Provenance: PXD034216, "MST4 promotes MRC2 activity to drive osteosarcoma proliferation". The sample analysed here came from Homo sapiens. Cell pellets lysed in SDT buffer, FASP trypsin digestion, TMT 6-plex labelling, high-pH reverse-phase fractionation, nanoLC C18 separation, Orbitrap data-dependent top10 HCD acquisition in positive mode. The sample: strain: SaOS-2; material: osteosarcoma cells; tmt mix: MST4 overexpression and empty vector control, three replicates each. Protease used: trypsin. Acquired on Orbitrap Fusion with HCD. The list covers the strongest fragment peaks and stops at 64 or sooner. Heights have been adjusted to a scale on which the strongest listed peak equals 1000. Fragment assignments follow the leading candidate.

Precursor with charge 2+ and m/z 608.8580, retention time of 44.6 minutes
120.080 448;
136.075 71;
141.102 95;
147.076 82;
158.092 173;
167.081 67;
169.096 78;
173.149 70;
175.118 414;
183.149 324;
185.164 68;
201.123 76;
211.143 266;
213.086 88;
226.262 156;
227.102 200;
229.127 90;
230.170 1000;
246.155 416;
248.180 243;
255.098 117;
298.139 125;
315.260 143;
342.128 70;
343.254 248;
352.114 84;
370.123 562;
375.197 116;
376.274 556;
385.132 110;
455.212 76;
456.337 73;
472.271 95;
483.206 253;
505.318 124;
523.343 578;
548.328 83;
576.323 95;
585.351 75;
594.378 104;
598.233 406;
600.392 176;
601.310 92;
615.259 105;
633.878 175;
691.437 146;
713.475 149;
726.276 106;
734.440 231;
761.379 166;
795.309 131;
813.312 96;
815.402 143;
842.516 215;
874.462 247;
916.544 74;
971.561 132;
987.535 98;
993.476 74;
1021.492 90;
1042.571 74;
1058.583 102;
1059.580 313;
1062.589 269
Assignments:
158.092	y1-NH3+
175.118	y1+
229.127	y2-NH3+
230.170	tag ion
246.155	y2+
315.260	a1+
343.254	b1+
375.197	y3+
456.337	b2+
600.392	b4+
713.475	b5+
761.379	y7+
842.516	b6+
874.462	y8+
971.561	b7+
Best match: (tmt)-LLGSLEEAR
Certainty: 99%
PTMs: a TMT 6/10/11-plex tag on the N-terminus; Calculated monoisotopic mass: 1215.7026 Da; Cleavages seen: 7 of 8; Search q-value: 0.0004; Protein's organism: Homo sapiens; Precursor neutral mass: 1215.701 Da